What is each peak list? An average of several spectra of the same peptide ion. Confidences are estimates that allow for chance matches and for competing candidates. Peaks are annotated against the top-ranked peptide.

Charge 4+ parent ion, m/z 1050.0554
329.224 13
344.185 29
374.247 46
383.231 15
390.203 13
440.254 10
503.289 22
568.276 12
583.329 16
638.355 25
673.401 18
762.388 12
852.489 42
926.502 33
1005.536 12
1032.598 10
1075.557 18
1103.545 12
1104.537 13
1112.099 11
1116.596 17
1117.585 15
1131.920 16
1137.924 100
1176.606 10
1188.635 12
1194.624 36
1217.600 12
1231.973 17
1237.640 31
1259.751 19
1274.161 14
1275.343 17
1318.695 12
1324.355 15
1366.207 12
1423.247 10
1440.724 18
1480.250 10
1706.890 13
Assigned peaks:
m/z 390.203: y4
m/z 503.289: y5 +L
m/z 1103.545: y20++
m/z 1366.207: y25++
m/z 1480.250: y27++ +DL
m/z 1137.924: y31+++
m/z 1194.624: y33+++ +GL
m/z 1237.640: y34+++ +E
m/z 1275.343: y35+++ +L
m/z 1324.355: y36+++ +F
m/z 374.247: b3 +ILF
m/z 673.401: b6 +LEG
m/z 568.276: internal PNLQD
Top candidate: ILFLEGLPNLQDLGKLNIGEDVEEM(ox)LRSDLALELDGAK [strong, 90%]
Modifications: oxidation on M25
Species: Escherichia coli
Order not fixed by the main ion series: P8-Q11, D12-L13, G14-I18, G19-E33, D35-K38

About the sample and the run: Material from Escherichia coli was analysed. The peptide ions were fragmented by HCD.